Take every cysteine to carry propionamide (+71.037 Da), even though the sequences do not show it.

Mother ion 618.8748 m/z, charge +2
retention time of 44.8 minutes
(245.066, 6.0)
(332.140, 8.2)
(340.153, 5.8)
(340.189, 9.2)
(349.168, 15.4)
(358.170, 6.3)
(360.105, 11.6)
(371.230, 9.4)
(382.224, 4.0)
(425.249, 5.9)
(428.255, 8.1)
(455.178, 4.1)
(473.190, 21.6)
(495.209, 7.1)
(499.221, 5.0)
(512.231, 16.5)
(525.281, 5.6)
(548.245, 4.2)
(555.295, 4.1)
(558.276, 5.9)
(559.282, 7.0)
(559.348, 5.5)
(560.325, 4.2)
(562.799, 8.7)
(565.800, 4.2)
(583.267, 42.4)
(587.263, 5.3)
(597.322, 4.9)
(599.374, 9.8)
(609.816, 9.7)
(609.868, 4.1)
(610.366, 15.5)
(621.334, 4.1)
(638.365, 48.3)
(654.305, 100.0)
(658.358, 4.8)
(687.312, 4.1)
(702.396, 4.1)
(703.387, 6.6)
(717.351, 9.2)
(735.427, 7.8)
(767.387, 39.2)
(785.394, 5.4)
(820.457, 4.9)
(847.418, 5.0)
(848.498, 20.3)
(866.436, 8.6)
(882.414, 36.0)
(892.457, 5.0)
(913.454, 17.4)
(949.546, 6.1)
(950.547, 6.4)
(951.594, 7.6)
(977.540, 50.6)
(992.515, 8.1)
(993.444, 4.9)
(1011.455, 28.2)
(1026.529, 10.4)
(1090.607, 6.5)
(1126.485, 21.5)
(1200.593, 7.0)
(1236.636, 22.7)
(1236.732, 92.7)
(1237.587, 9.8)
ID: ERPAAIPIEIK - 95%
Mods: none
Formula: C56H97N15O16
Precursor error: +9.1 ppm
Intensity explained: 34%
Backbone bonds with an ion: 7 of 10
Order taken from the database: E1-R2, P3-A5
Interpreted peaks:
- precursor, 1236.73
- b9, 977.54
- b6, 638.37
- b8, 848.50
- precursor-NH3^2+, 610.37
- y5, 599.37
- y3-H2O, 371.23
- internal PIE, 340.19
- b7, 735.43
- y9, 951.59
- b10, 1090.61
- a9 M+1, 950.55
- a9, 949.55
- b5, 525.28
- precursor-H2O^2+, 609.87
- b6-NH3, 621.33

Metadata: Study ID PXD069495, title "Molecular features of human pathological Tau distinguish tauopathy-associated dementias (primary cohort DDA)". The biological source of the sample is Homo sapiens. Sample details: material: cerebral cortex; clinical group: Alzheimer disease; extract: sarkosyl-insoluble fraction. The enzyme used for digestion was trypsin. Instrument for these spectra: timsTOF Pro.